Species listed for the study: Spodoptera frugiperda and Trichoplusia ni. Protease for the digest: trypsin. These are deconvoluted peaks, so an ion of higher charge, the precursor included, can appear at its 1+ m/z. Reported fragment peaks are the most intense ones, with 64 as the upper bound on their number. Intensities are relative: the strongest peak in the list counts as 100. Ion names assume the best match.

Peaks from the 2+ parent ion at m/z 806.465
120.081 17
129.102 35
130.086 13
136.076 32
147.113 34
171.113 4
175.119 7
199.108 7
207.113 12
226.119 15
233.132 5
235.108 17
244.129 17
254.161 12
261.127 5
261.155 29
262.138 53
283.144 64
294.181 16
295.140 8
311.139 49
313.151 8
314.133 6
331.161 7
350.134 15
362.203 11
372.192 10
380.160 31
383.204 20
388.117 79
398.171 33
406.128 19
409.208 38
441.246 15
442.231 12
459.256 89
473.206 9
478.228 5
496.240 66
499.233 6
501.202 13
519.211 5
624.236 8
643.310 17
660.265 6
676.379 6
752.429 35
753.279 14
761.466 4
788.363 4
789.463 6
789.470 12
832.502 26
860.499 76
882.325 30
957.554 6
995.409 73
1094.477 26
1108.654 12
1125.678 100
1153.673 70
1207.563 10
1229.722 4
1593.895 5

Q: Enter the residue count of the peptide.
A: The peptide has 15 residues.

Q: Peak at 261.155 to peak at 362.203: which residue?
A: Difference 101.048, in line with threonine (T) (residue mass 101.048).

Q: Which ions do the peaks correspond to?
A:
129.102,y1-H2O
130.086,y1-NH3
147.113,y1
244.129,y2-NH3
254.161,b2
261.155,y2
294.181,PPV internal
295.140,PTN-H2O internal
313.151,PTN internal
362.203,y3
383.204,b3
441.246,y4-H2O
442.231,y4-NH3
459.256,y4
676.379,b6
752.429,y7
761.466,a7
789.463,b7
832.502,a8
860.499,b8
957.554,b9
1125.678,a11
1153.673,b11
1229.722,y12

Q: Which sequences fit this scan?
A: RPEPPVLAPPVPTNK (99%)

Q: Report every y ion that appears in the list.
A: y1, y2, y3, y4, y7 and y12.

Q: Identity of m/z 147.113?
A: For m/z 147.113, the assignment is y1: the last residue (K), charge 1+.

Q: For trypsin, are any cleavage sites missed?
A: No missed sites.